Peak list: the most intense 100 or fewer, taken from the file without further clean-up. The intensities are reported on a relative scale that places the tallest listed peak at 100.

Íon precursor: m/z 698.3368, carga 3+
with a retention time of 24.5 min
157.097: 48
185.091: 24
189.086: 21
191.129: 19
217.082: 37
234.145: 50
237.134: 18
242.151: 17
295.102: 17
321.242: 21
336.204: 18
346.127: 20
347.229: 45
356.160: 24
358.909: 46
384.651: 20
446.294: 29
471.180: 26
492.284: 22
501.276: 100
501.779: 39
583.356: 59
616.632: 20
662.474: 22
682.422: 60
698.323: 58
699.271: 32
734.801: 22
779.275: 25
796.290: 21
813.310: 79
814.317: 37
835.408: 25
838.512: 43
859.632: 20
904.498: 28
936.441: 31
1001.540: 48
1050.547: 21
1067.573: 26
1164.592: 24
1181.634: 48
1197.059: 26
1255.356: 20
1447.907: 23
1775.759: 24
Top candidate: SPGNDNNNVNNDGVVHVLSK (99%)
PTMs: none | Chemical formula: C85H137N29O33 | Monoisotopic mass: 2091.9934 Da | Precursor mass error: -2.3 ppm | Share of listed intensity explained: 47% | Backbone bonds with an ion: 12 of 19 | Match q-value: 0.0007 | Peptide ends: one end was not made by the enzyme | Order not fixed by the main ion series: S1-P2, G3-N4, N11-D12, G13-V14, S19-K20
Annotation:
813.310: b8
682.422: y6
583.356: y5
234.145: y2
1181.634: y11
157.097: a2
347.229: y3
838.512: y8
814.317: b8 isotope
446.294: y4
471.180: b5
1067.573: y10
356.160: b4
185.091: b2
1164.592: y11-17
796.290: b8-17
1050.547: y10-17
237.134: internal VH
336.204: internal VVH

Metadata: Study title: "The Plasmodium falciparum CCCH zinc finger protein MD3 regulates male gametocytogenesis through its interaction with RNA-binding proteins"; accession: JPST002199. Recorded for this sample: organism: Plasmodium falciparum. Enzymatic digestion was performed using trypsin. Fragmentation | HCD.